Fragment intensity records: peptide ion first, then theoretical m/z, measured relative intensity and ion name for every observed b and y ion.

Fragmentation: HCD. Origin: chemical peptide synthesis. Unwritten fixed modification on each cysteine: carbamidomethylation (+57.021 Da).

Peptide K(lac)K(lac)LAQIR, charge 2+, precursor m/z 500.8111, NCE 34
<p m="175.12" h="21"/> <y1>
<p m="288.20" h="7"/> <y2>
<p m="400.75" h="2"/> <y6(2+)>
<p m="401.24" h="17"/> <b2>
<p m="416.26" h="9"/> <y3>
<p m="487.30" h="35"/> <y4>
<p m="514.32" h="8"/> <b3>
<p m="585.36" h="1"/> <b4>
<p m="600.38" h="100"/> <y5>
<p m="713.42" h="1"/> <b5>
<p m="800.50" h="42"/> <y6>

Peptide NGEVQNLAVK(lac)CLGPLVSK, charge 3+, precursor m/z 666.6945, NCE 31
<p m="147.11" h="47"/> <y1>
<p m="172.07" h="23"/> <b2>
<p m="234.14" h="100"/> <y2>
<p m="300.69" h="1"/> <y6(2+)>
<p m="301.11" h="36"/> <b3>
<p m="333.21" h="16"/> <y3>
<p m="400.18" h="16"/> <b4>
<p m="446.30" h="3"/> <y4>
<p m="543.35" h="31"/> <y5>
<p m="563.30" h="4"/> <b10(2+)>
<p m="586.84" h="2"/> <y10(2+)>
<p m="600.37" h="68"/> <y6>
<p m="642.28" h="14"/> <b6>
<p m="713.46" h="24"/> <y7>
<p m="755.37" h="27"/> <b7>
<p m="776.89" h="4"/> <b14(2+)>
<p m="826.41" h="19"/> <b8>
<p m="925.47" h="11"/> <b9>
<p m="1073.60" h="1"/> <y9>
<p m="1398.70" h="2"/> <b12>
<p m="1455.73" h="3"/> <b13>

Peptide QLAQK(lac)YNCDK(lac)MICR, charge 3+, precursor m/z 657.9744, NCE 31
<p m="175.12" h="100"/> <y1>
<p m="242.15" h="29"/> <b2>
<p m="313.19" h="27"/> <b3>
<p m="321.18" h="14"/> <b5(2+)>
<p m="441.25" h="35"/> <b4>
<p m="447.71" h="3"/> <y6(2+)>
<p m="584.75" h="13"/> <y8(2+)>
<p m="641.36" h="43"/> <b5>
<p m="804.43" h="12"/> <b6>
<p m="865.89" h="5"/> <y12(2+)>
<p m="922.43" h="1"/> <y13(2+)>
<p m="1168.49" h="33"/> <y8>
<p m="1393.64" h="3"/> <b10>

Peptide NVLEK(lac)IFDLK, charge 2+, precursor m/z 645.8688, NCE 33
<p m="147.11" h="44"/> <y1>
<p m="214.12" h="87"/> <b2>
<p m="260.20" h="43"/> <y2>
<p m="327.20" h="26"/> <b3>
<p m="375.22" h="20"/> <y3>
<p m="456.25" h="3"/> <b4>
<p m="522.29" h="43"/> <y4>
<p m="635.38" h="26"/> <y5>
<p m="835.49" h="35"/> <y6>
<p m="964.53" h="50"/> <y7>
<p m="1077.62" h="100"/> <y8>

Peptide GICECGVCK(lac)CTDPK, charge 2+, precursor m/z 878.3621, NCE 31
<p m="147.11" h="11"/> <y1>
<p m="171.11" h="13"/> <b2>
<p m="244.17" h="100"/> <y2>
<p m="359.19" h="8"/> <y3>
<p m="460.19" h="1"/> <b4>